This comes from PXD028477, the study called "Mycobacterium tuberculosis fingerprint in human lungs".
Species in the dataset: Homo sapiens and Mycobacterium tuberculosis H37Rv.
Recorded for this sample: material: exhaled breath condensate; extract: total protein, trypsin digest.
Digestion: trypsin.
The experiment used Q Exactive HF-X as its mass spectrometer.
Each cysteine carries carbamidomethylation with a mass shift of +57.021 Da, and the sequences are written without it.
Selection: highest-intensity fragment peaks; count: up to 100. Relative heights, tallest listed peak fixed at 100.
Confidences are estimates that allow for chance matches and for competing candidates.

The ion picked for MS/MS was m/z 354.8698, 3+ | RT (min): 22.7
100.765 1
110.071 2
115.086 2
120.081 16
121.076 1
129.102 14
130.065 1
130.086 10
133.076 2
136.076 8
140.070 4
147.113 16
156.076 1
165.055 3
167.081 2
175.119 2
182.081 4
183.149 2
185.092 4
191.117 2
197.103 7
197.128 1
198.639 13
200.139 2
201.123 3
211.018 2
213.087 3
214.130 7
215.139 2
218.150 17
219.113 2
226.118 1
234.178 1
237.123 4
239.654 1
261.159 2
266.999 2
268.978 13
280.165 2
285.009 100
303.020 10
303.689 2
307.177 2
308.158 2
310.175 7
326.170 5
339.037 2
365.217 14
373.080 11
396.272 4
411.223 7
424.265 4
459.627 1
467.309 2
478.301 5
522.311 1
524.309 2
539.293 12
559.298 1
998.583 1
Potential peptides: {"GRPLDLTYK": "99%"}
Chemical formula: C48H79N13O14; Precursor mass error: +0.6 ppm; Bond coverage: 6 of 8; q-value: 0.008; From protein: Transcriptional regulatory protein (Rv0818, O53830); Residues: 145-153
Labelled peaks: 129.102 [y(1)-H2O], 130.086 [y(1)-NH3], 136.076 [imm(Y)], 147.113 [y(1)], 197.103 [b(2)-NH3], 214.130 [b(2)], 310.175 [y(2)], 326.170 [internal PLD], 396.272 [a(4)], 411.223 [y(3)], 424.265 [b(4)], 524.309 [y(4)], 539.293 [b(5)]